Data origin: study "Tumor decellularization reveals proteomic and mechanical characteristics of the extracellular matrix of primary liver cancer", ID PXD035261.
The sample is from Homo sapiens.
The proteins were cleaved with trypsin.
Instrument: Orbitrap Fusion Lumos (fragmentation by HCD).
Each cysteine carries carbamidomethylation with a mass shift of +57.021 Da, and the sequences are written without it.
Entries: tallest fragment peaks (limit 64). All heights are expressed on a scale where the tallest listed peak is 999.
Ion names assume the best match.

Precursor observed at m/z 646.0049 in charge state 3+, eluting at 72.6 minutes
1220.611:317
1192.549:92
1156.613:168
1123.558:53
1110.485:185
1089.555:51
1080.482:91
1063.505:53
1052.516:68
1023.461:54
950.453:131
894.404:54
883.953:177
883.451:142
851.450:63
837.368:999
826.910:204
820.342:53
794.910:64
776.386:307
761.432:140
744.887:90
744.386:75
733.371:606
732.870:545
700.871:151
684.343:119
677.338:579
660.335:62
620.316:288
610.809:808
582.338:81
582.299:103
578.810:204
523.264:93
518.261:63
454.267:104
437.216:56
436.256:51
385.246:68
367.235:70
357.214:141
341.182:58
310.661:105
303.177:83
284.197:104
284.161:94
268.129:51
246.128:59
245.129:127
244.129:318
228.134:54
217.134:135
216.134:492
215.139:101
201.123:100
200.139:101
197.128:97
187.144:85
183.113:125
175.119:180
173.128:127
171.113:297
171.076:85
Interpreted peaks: 171.113: b2, 175.119: y1, 284.197: b3, 367.235: b4-H2O, 385.246: b4, 437.216: y3, 454.267: b5-H2O, 578.810: y11-CH4SO++, 610.809: y11++, 684.343: y12++, 700.871: y13-CH4SO++, 732.870: y13++, 733.371: y13++ isotope, 744.386: y14-CH4SO++, 744.887: y14-CH4SO++ isotope, 761.432: y6, 776.386: y14++, 794.910: y15-CH4SO++, 826.910: y15++, 851.450: y16-CH4SO++, 883.451: y16++, 883.953: y16++ isotope, 1052.516: y9, 1123.558: y10, 1156.613: y11-CH4SO, 1220.611: y11
Assignment: AVLTSPFPASGM[Oxidation]PVKFDR - 0.99
Mods: oxidation on M12
Formula: C88H138N22O25S
Precursor error: +0.2 ppm
Cleavages seen: 11 of 17
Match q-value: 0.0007
Protein match: Collagen alpha-2(VIII) chain (COL8A2, P25067)
Termini: one end was not made by the enzyme